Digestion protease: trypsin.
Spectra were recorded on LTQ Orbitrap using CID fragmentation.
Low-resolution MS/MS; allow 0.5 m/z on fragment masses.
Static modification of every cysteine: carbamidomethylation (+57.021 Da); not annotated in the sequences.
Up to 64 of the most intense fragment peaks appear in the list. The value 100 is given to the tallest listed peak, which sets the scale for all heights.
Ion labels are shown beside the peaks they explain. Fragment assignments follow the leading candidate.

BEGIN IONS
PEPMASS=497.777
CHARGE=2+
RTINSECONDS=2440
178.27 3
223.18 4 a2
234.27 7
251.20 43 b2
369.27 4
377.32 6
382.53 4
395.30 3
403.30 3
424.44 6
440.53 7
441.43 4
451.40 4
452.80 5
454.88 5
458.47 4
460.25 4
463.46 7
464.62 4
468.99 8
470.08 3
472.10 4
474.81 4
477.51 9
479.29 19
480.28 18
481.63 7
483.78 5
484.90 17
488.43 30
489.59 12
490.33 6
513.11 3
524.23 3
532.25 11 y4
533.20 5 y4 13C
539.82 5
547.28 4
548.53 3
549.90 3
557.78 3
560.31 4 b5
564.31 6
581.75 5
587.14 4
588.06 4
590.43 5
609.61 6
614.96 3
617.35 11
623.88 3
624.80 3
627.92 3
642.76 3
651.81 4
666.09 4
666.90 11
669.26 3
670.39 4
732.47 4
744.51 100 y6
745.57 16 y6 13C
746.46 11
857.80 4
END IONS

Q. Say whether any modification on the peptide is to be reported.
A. No, there is none to report.

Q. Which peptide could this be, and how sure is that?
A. LHPDPFLR (prob. 0.85); alternatively something unlisted (prob. 0.15)

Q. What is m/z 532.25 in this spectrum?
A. m/z 532.25 is due to y4, that is, the last 4 residues (PFLR), charge 1+.

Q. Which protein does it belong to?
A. DmX-like protein 2 (Dmxl2, Q8BPN8), residues 1790 to 1797.

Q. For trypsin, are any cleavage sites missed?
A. None were missed.